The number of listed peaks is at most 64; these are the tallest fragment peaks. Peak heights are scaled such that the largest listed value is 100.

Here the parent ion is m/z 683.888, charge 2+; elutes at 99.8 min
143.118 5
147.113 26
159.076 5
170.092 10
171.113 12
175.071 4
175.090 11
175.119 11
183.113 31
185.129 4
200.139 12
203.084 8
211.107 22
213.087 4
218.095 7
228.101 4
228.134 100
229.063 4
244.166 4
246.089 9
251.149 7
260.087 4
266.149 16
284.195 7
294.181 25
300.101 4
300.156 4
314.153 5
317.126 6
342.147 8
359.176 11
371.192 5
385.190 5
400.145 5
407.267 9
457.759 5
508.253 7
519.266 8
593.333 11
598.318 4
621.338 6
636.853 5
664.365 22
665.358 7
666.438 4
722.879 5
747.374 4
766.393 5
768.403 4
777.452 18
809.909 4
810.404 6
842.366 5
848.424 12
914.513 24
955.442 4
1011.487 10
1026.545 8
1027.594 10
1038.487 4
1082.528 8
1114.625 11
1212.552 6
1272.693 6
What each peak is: 228.134 -> b2 | 211.107 -> b2-NH3 | 200.139 -> a2 | 175.119 -> y1 | 1026.545 -> y10 | 300.156 -> y6-NH3^2+
Possible peptides:
1. LNLPDVVTVPGSR (high)
Modified residues: none | Theoretical neutral mass: 1365.7616 Da | Explained intensity: 24% | Protein: DUF4124 domain-containing protein (Rmet_2061, Q1LLN6) | Position in protein: 42-54 | Neutral mass: 1365.761 Da | Order not fixed by the main ion series: L1-N2, P4-S12

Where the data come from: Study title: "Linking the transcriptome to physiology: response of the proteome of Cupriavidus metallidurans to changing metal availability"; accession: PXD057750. This sample is of Cupriavidus metallidurans CH34 origin. Conditions of this sample: medium: Tris-buffered mineral salt medium with sodium gluconate. Enzyme used for proteolysis: trypsin. The instrument was Orbitrap Exploris 480, and the fragmentation method was HCD.